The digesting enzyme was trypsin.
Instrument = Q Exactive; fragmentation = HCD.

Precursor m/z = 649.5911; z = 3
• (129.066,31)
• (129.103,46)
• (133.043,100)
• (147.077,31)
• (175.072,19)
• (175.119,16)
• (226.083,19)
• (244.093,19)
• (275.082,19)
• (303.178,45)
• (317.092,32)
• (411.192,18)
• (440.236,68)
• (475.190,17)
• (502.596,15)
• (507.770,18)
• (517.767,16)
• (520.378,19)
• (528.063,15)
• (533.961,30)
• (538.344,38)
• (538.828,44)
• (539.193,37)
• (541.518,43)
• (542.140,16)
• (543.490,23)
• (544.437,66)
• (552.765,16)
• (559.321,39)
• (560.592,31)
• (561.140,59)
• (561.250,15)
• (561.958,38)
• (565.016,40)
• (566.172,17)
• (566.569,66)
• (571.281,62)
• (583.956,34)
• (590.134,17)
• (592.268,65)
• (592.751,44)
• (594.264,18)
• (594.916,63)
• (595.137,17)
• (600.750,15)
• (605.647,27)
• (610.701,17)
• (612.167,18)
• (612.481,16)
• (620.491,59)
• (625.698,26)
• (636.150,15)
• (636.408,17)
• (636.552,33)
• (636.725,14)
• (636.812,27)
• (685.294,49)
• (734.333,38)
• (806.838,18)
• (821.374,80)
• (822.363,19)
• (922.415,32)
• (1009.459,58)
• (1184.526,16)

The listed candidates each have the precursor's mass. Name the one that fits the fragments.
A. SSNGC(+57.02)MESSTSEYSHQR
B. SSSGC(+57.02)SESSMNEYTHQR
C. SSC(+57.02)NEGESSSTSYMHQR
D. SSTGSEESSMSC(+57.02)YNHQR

Option: C; peptide: SSC(+57.02)NEGESSSTSYMHQR. How many b and y ions match? 4 for A, 4 for B, 13 for C and 4 for D.

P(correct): 0.99
Peak annotations: 175.12 y1 | 303.18 y2 | 440.24 y3 | 571.28 y4 | 734.33 y5 | 821.37 y6 | 411.19 y6++ | 922.42 y7 | 1009.46 y8 | 592.27 y10++ | 685.29 y12++ | 806.84 y14++ | 175.07 b2 | 317.09 b3-H2O | 147.08 a2 | 133.04 immonium C(cam)